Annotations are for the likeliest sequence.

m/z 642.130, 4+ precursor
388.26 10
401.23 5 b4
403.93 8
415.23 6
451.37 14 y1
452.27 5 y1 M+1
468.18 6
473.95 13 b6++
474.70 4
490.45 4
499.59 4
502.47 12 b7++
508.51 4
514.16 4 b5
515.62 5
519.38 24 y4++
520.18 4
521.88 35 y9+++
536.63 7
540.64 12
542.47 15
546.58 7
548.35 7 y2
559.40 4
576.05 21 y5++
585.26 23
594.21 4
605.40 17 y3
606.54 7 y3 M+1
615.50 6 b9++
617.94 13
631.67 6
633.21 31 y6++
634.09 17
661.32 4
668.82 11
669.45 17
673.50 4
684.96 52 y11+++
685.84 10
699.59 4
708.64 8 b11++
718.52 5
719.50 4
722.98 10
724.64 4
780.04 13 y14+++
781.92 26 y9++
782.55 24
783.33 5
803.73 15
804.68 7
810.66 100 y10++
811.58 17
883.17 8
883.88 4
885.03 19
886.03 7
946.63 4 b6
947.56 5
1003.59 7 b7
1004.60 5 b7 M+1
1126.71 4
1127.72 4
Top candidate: VEGDLK(tmtpro)GPEADIK(tmtpro)GPK(tmtpro)
Estimated probability: 99%
Monoisotopic mass: 2564.4995 Da
Backbone bonds with an ion: 12 of 15
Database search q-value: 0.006
Source protein: Neuroblast differentiation-associated protein AHNAK (AHNAK, Q09666)
Protein positions: 4746-4761
Precursor neutral mass: 2564.491 Da

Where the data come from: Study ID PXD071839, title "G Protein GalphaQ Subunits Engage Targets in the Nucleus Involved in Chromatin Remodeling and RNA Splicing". The sample was taken from Homo sapiens. The sample: strain: HEK293A; material: cells; extract: streptavidin pulldown of biotinylated proteins; multiplexed conditions: Galphaq(Q209L)-TurboID, Galphaq(wild type)-TurboID, TurboID-CaaX control. Enzymatic digestion was performed using trypsin. Recorded with CID fragmentation (instrument: Orbitrap Fusion). MS2 resolution: low (0.5 m/z tolerance).